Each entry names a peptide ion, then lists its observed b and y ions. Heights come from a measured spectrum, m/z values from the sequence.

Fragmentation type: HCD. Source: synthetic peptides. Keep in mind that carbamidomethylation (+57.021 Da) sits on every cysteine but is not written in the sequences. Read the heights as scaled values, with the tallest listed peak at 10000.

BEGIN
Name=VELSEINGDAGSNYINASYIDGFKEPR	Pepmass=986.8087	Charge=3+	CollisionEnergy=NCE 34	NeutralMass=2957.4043
# mass | RelativeIntensity | Ion
175.119 | 945 | y1
229.118 | 10000 | b2
272.172 | 7866 | y2
342.202 | 2208 | b3
367.203 | 272 | y6++
401.214 | 1517 | y3
429.234 | 1078 | b4
529.309 | 1238 | y4
558.277 | 1473 | b5
562.790 | 246 | y9++
606.306 | 226 | y10++
641.825 | 234 | y11++
671.361 | 280 | b6
676.378 | 449 | y5
698.846 | 561 | y12++
733.399 | 7627 | y6
755.388 | 441 | y13++
836.920 | 331 | y14++
848.426 | 3247 | y7
893.942 | 533 | y15++
937.458 | 342 | y16++
957.452 | 251 | b9
961.510 | 3081 | y8
965.968 | 1182 | y17++
1001.487 | 1219 | y18++
1059.000 | 398 | y19++
1124.573 | 2236 | y9
1144.533 | 1772 | y21++
1201.075 | 628 | y22++
1211.605 | 4351 | y10
1265.596 | 526 | y23++
1282.643 | 2361 | y11
1309.112 | 263 | y24++
1396.686 | 7432 | y12
1449.649 | 199 | b14
1509.770 | 2450 | y13
1672.833 | 906 | y14
1786.876 | 580 | y15
1930.929 | 398 | y17
END

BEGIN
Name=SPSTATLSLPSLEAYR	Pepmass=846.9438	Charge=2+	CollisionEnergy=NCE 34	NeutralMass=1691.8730
# mass | RelativeIntensity | Ion
175.119 | 4998 | y1
185.092 | 2141 | b2
272.124 | 598 | b3
338.182 | 549 | y2
373.172 | 544 | b4
409.219 | 1106 | y3
444.209 | 514 | b5
538.262 | 268 | y4
545.257 | 743 | b6
651.346 | 282 | y5
738.378 | 441 | y6
803.428 | 303 | y15++
835.431 | 9536 | y7
948.515 | 2961 | y8
1035.547 | 10000 | y9
1148.631 | 4438 | y10
1249.679 | 6162 | y11
1320.716 | 2947 | y12
1421.763 | 1315 | y13
1508.796 | 1593 | y14
END

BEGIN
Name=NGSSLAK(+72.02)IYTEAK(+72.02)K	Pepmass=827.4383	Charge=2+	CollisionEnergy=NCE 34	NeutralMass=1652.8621
# mass | RelativeIntensity | Ion
147.113 | 2186 | y1
172.072 | 3965 | b2
259.104 | 1197 | b3
346.136 | 886 | b4
347.229 | 4783 | y2
418.266 | 3574 | y3
459.220 | 573 | b5
530.257 | 665 | b6
547.309 | 2479 | y4
598.332 | 782 | y9++
648.356 | 3933 | y5
811.420 | 10000 | y6
924.504 | 7207 | y7
1124.620 | 6255 | y8
1195.657 | 7681 | y9
1308.741 | 1677 | y10
1395.773 | 2025 | y11
END